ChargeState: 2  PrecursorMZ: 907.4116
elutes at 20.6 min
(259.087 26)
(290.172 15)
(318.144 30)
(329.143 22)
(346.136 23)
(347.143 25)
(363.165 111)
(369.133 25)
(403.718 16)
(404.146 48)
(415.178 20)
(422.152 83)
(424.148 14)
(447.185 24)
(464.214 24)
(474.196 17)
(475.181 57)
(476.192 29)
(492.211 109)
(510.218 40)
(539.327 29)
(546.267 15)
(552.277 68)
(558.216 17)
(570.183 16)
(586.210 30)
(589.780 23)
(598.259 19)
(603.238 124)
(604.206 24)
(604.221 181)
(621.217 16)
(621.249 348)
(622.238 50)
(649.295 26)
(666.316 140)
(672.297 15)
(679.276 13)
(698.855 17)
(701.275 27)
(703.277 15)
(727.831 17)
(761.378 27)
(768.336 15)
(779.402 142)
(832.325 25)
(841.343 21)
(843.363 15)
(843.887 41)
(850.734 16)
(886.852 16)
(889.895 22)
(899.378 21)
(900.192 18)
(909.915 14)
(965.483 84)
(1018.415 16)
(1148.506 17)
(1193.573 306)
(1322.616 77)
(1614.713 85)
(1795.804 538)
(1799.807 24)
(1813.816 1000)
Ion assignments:
- p, 1813.82
- b5, 621.25
- y10, 1193.57
- b5-NH3, 604.22
- y7, 779.40
- y6, 666.32
- b5-H2O, 603.24
- b3, 363.17
- b4, 492.21
- y13, 1614.71
- y8, 965.48
- internal YEE, 422.15
- y11, 1322.62
- y5, 552.28
- b4-NH3, 475.18
- internal YEE-H2O, 404.15
- b6-NH3, 701.28
- y6-NH3, 649.30
- a4, 464.21
- b3-NH3, 346.14
- internal PMW, 415.18
- b9, 1148.51
- b4-H2O, 474.20
Likeliest peptide: QAYEEPMWLNFNGSK
Conf.: 0.99
Runners-up: none in contention
PTMs: none
Monoisotopic mass: 1812.8141 Da
Explained intensity: 69%
Cleavages seen: 8 of 14
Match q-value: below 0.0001
Protein match: Tricalbin-3 (TCB3, Q03640)
Protein positions: 1096-1110
Taxon: Saccharomyces cerevisiae
Observed mass: 1812.809 Da
Order not fixed by the main ion series: Q1-A2, P6-M7, F11-K15

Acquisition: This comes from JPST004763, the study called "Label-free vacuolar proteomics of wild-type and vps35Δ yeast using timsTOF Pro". Origin (species): Saccharomyces cerevisiae. Sample conditions: strain: BY4741; material: isolated vacuoles; genotype: vps35 deletion; time: stationary phase. The peptides come from proteins digested with trypsin. For these measurements the instrument was timsTOF Pro.